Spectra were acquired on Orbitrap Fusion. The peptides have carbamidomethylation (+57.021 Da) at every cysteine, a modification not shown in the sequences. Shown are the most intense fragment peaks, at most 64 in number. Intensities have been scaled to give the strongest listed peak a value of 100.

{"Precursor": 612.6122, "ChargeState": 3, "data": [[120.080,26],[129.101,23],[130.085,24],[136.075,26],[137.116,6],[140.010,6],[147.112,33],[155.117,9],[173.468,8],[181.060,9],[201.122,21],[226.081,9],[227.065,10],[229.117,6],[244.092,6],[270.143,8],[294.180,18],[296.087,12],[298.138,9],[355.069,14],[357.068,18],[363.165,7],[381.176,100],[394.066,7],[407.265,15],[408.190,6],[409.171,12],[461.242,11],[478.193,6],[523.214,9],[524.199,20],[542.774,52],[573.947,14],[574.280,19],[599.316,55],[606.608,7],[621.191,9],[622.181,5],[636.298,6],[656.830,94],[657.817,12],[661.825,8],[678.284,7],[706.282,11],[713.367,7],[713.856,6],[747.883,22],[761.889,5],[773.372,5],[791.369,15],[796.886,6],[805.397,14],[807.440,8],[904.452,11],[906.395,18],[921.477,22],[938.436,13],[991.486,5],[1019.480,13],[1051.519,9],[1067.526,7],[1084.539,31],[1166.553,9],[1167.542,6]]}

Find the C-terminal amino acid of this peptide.
Lysine, symbol K.

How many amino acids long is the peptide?
Residue count: 14.

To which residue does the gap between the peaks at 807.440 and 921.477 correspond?
The gap is 114.037, which matches asparagine (N), residue mass 114.043.

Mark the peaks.
y1	147.11
y2	294.18
y3	407.27
y6	807.44
y7	921.48
y7 2+	461.24
y8	1084.54
y8 2+	542.77
y9 2+	599.32
y10 2+	656.83
y11 2+	713.37
b2	244.09
y1-H2O	129.10
y1-NH3	130.09
y7-NH3	904.45
y12-H3PO4 2+	747.88
y13-H3PO4 2+	805.40
b2-H2O	226.08
b2-NH3	227.07
b3-NH3	394.07
b5-H2O	621.19
b11-H2O 2+	706.28
precursor-H2O 3+	606.61
int(LD-CO)	201.12
int(LD)	229.12
imm. F	120.08
imm. Y	136.08

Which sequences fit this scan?
QDS(+79.97)LDIYNERDLFK
Estimated confidence: almost certain
Not ruled out: -

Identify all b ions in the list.
b2.

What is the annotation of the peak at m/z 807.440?
The peak at m/z 807.440 is the ion y6, which here means the last 6 residues (ERDLFK), charge 1+.

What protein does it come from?
Striatin-interacting protein 2 (STRIP2, Q9ULQ0), residues 352 to 365.